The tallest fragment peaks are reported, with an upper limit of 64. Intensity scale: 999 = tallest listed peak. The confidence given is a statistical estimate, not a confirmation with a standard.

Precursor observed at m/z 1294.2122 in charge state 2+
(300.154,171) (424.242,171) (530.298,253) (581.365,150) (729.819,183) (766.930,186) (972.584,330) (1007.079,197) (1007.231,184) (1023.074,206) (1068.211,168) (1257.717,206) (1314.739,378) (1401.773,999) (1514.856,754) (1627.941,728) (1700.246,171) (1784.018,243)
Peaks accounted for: int AEV (300.154) | int PYGVL (530.298) | y10 (972.584) | y13 (1257.717) | y14 (1314.739) | y15 (1401.773) | y16 (1514.856) | y17 (1627.941) | y19 (1784.018)
Putative peptide: LMAEVPYGVLLSGGLDSSLIAAIAAR (90%)
PTMs: none
Intensity explained: 72%
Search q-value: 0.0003
Protein match: Asparagine synthetase [glutamine-hydrolyzing] 2 (ASN2, P49090)
Organism: Saccharomyces cerevisiae

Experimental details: The sample originates from Saccharomyces cerevisiae. Experimental condition: material: affinity pull-down eluate. Proteolysis: trypsin. Data acquired on Orbitrap Fusion Lumos. Multiply charged fragments may be listed at their singly charged m/z, since the data were charge-deconvoluted.